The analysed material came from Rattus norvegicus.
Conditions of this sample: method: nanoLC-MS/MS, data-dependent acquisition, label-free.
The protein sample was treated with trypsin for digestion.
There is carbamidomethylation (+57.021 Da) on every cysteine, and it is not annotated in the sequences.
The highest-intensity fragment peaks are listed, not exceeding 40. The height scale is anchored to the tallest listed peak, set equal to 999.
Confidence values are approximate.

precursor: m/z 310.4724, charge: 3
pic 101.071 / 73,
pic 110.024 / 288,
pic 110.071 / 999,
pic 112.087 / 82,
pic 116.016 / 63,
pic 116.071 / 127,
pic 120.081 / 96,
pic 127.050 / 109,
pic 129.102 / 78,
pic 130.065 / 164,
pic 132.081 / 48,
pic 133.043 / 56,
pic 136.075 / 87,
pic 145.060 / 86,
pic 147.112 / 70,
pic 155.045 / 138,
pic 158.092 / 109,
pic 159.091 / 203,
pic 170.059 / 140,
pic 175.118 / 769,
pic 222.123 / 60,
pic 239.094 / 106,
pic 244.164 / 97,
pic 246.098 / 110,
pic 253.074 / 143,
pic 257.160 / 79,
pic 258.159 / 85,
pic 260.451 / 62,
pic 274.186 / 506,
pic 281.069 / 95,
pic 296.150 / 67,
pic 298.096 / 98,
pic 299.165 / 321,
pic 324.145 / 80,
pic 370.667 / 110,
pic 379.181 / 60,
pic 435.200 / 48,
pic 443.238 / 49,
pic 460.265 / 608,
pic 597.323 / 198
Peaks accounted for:
- 175.12: y1 +R
- 274.19: y2 +V
- 460.27: y3 +W
- 597.32: y4 +H
- 299.17: y4(2+)
- 379.18: y5(2+) +C
- 158.09: y1-17
- 257.16: y2-17
- 443.24: y3-17
- 222.12: y3-17(2+)
- 370.67: y5-17(2+)
- 155.05: b2-18
- 145.06: a2
- 296.15: int. HW-28
- 298.10: int. CH
- 324.15: int. HW
- 110.07: immonium H
- 112.09: immonium R-17
- 133.04: immonium C(cam)
- 159.09: immonium W
Likeliest peptide: DGCHWVR
Reliability: 0.99
PTMs: only the fixed ones; Molecular formula: C39H56N14O11S; Calculated mass: 928.3974 Da; Precursor mass error: -2.1 ppm; Matched intensity: 69%; Cleavages seen: 5 of 6; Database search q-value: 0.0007; Protein match: Pro-epidermal growth factor (Egf, P07522); Residues: 967-973; Organism: Rattus norvegicus; Neutral mass: 928.395 Da